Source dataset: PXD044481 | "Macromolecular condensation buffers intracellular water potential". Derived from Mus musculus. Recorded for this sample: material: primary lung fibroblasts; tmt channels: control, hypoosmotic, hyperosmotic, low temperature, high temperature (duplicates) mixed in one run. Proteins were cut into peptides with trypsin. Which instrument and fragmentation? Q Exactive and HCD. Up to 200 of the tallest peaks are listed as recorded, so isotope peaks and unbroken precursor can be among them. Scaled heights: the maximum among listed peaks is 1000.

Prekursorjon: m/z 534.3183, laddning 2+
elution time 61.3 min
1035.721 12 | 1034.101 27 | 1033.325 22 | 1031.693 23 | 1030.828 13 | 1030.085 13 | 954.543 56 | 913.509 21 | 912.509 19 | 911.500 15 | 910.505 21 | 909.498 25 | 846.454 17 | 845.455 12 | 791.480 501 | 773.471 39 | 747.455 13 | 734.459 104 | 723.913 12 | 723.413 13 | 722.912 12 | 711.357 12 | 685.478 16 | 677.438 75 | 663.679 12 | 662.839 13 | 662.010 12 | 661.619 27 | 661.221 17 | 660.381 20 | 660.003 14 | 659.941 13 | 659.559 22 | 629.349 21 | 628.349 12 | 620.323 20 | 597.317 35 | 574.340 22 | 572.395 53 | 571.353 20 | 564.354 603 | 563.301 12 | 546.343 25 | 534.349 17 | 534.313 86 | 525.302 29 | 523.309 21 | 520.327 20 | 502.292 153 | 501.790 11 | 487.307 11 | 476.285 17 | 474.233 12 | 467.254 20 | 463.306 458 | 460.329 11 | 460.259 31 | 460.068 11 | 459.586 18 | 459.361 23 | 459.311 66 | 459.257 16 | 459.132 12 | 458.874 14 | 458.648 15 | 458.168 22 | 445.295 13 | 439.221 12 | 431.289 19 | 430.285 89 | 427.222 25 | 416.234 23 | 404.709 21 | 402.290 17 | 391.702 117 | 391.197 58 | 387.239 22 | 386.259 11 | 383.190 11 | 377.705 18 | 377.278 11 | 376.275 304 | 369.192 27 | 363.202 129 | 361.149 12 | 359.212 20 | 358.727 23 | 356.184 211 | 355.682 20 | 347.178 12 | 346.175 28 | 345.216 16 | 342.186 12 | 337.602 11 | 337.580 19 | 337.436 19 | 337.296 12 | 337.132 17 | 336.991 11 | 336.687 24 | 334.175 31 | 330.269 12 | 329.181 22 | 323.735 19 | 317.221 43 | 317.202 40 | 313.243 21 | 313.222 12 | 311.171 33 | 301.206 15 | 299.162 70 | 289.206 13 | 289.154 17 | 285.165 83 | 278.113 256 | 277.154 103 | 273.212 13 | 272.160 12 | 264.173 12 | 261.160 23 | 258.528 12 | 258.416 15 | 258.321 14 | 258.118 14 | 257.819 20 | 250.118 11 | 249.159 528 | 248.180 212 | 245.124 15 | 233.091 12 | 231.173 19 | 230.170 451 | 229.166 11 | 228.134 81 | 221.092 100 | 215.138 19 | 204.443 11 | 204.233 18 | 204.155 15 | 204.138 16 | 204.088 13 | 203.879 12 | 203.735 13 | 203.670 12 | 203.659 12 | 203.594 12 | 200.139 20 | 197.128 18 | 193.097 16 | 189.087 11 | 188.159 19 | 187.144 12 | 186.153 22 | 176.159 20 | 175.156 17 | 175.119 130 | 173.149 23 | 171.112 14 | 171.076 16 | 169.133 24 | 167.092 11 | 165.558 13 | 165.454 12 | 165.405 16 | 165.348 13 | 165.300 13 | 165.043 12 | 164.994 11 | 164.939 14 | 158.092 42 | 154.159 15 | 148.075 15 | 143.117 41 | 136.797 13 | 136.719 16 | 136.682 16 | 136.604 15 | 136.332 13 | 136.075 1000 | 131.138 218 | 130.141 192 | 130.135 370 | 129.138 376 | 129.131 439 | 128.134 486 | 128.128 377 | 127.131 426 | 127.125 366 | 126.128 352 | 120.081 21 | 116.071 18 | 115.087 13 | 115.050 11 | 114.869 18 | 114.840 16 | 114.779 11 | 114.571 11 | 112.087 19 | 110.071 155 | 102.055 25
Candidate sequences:
* IYGGLTSK[TMT6plex], secure
Molecular formula: C46[13C]4H83N10[15N]O14
Error: -0.5 ppm
Share of listed intensity explained: 70%
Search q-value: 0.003
Species: Mus musculus
Identified fragments: internal GG (115.050), reporter (126.128), reporter (127.125), reporter (127.131), reporter (128.128), reporter (128.134), reporter (129.131), reporter (129.138), reporter (130.135), reporter (130.141), reporter (131.138), imm. Y (136.075), internal GL-CO (143.117), internal TS-H2O (171.076), internal GL (171.112), internal LT-CO (187.144), internal TS (189.087), internal YG-CO (193.097), internal LT-H2O (197.128), internal LT (215.138), internal YG (221.092), internal GGL (228.134), whole tag (230.170), whole tag 13C (231.173), a2 (249.159), internal GLT (272.160), b2 (277.154), internal YGG (278.113), internal GGLT (329.181), b3 (334.175), y5-H2O++ (358.727), a4 (363.202), y1 (376.275), y1 13C (377.278), y6-H2O++ (387.239), b4 (391.197), y2-H2O (445.295), y2 (463.306), parent++ (534.313), y3-H2O (546.343), y3 (564.354), y4 (677.438), y5 (734.459), y6-H2O (773.471), y6 (791.480), y7 (954.543)